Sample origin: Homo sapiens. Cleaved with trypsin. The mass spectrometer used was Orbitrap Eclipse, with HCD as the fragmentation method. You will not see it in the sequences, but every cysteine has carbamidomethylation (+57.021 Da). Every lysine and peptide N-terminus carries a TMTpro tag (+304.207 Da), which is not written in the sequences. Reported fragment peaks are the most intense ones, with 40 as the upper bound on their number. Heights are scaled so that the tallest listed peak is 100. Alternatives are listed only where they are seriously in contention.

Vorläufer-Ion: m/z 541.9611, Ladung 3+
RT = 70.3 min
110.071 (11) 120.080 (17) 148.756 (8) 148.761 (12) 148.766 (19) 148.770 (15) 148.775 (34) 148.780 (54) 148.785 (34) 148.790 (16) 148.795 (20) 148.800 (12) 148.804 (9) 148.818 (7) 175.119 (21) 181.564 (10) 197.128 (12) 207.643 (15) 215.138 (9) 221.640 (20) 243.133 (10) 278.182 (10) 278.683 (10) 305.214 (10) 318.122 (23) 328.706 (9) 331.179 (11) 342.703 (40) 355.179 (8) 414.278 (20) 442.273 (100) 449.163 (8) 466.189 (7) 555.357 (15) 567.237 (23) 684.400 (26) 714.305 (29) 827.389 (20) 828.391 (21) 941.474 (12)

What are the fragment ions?
H immonium	110.07
F immonium	120.08
y1	175.12
internal-LE-CO	215.14
b1²⁺	221.64
internal-LE	243.13
b2²⁺	278.18
tag ion	305.21
y2-NH3	318.12
b3²⁺	342.70
a1	414.28
b1	442.27
y3-NH3	449.16
y3	466.19
b2	555.36
y4	567.24
b3	684.40
y5	714.31
y6	827.39
y6 iso1	828.39

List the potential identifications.
HLEILFTMCR
Match confidence: secure, 99%

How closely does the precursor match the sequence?
m/z (calc) = 541.9605; error = +1.1 ppm.

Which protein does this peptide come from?
Importin-8 (IPO8, O15397), residues 714 to 723.